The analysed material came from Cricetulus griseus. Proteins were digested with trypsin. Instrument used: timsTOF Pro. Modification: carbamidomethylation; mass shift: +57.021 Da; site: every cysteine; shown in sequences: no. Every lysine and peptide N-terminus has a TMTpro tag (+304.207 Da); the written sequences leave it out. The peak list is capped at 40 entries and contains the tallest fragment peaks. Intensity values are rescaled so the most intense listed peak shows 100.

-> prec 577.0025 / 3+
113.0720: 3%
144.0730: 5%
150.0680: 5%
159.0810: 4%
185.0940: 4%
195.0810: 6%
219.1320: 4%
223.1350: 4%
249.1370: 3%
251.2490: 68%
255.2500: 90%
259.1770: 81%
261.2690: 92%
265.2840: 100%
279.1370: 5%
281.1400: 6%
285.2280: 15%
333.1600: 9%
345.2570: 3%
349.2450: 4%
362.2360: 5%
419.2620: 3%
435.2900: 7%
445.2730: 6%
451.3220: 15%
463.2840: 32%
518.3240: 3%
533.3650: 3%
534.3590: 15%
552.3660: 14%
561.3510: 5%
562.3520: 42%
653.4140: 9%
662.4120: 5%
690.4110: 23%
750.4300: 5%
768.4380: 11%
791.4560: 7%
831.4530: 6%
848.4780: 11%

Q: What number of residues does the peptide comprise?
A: 11 residues in total.

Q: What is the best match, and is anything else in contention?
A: {"GTVQTGLDTTK": "99%"}

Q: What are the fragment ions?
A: 362.2360 b1+, 435.2900 a2+, 445.2730 b2-H2O+, 451.3220 y1+, 463.2840 b2+, 534.3590 a3+, 552.3660 y2+, 562.3520 b3+, 653.4140 y3+, 662.4120 a4+, 690.4110 b4+, 750.4300 y4-H2O+, 768.4380 y4+, 791.4560 b5+, 831.4530 b6-NH3+, 848.4780 b6+

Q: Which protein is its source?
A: Perilipin-4 (Plin4, A0A3L7HKZ8), residues 247 to 257.

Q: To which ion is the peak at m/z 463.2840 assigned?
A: m/z 463.2840, ion b2+, the first 2 residues (GT), charge 1+.

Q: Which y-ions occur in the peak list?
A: y1, y2, y3 and y4.

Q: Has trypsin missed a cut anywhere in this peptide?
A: Count: 0.